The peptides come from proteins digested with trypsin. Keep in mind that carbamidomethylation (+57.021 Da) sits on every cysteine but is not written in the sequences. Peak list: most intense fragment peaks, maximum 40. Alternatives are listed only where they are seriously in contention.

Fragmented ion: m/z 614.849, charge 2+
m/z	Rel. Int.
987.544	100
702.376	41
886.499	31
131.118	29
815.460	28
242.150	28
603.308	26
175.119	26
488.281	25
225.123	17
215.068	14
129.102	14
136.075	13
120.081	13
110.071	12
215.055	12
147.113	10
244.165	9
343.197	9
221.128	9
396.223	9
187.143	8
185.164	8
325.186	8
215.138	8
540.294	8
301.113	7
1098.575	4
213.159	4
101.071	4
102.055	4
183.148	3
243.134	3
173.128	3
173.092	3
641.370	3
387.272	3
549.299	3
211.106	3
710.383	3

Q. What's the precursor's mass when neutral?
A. Neutral mass = 2 × (m/z − 1.00728) = 1227.683 Da.

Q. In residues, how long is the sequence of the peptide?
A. It has 11 residues.

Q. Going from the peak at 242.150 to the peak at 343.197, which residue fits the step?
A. The gap equals 101.047 and corresponds to threonine (T), which has a residue mass of 101.048.

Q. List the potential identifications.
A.
1. LQTALVDLAER, probability 0.99

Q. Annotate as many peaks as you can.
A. 101.07 -> Imm-Q | 102.06 -> Imm-E | 173.09 -> internal TA | 175.12 -> y1 | 185.16 -> internal LV-CO | 213.16 -> internal LV | 225.12 -> b2-NH3 | 242.15 -> b2 | 325.19 -> b3-H2O | 343.20 -> b3 | 396.22 -> b4-H2O | 488.28 -> y4 | 549.30 -> y10-H2O(2+) | 603.31 -> y5 | 702.38 -> y6 | 815.46 -> y7 | 886.50 -> y8 | 987.54 -> y9 | 1098.58 -> y10-NH3